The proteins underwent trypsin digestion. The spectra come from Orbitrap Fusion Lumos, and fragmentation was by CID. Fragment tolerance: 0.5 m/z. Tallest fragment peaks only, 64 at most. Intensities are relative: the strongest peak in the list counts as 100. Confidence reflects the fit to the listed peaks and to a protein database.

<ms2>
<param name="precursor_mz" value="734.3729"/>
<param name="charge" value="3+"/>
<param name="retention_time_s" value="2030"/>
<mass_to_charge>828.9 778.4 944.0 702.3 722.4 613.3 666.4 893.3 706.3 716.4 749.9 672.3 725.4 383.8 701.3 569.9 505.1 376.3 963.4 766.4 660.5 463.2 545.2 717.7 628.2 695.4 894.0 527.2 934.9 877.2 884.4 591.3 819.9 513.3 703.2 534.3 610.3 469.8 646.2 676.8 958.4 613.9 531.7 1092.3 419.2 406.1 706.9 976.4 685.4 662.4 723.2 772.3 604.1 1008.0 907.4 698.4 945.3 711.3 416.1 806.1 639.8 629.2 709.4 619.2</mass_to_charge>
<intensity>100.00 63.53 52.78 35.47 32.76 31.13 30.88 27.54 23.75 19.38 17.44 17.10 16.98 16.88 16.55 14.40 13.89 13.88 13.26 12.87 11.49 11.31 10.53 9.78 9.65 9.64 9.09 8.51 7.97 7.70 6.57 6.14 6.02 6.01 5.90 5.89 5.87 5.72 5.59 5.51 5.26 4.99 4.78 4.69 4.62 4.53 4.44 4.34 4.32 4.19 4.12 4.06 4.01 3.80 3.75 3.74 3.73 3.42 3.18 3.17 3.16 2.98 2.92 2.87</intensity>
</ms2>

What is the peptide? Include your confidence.
VSQTETGSWSAETAPGVHK(tmt)
Confidence in the match: 99%
Other possibilities: none close

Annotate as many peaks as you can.
376.3  y1
383.8  y5(2+)
416.1  b4
513.3  y2
527.2  b5-H2O
545.2  b5
569.9  y9(2+)
613.3  y10(2+)
628.2  b6-H2O
646.2  b6
685.4  b7-H2O
701.3  y18(3+)
706.3  y11(2+)
749.9  y12(2+)
766.4  y5
772.3  b8-H2O
778.4  y13(2+)
828.9  y14(2+)
893.3  y15(2+)
944.0  y16(2+)
958.4  b9-H2O
976.4  b9
1008.0  y17(2+)